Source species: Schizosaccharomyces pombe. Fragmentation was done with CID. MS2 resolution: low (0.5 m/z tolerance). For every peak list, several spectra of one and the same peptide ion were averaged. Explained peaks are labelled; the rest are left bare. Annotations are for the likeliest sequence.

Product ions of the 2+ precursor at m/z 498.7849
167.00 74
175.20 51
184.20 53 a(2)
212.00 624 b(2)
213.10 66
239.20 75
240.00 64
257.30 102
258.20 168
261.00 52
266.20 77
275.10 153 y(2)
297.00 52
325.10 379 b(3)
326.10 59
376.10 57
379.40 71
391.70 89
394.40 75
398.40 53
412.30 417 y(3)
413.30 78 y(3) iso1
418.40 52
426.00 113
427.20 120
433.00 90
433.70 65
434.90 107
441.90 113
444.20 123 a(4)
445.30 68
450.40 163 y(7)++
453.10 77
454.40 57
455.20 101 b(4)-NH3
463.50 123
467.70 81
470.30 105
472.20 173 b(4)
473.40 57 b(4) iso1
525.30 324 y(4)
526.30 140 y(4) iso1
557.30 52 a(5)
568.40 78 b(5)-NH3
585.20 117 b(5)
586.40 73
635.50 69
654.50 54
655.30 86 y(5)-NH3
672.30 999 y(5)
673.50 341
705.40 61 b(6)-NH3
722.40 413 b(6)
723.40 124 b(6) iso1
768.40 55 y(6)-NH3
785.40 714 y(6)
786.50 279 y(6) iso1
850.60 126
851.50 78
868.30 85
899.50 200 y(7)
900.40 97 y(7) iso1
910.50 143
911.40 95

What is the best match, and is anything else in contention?
PNIFIHQK - 0.99

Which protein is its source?
Glutaredoxin-1 (grx1, O36032), residues 70 to 77.

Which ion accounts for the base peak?
At m/z 672.30: y(5), corresponding to the last 5 residues (FIHQK), charge 1+.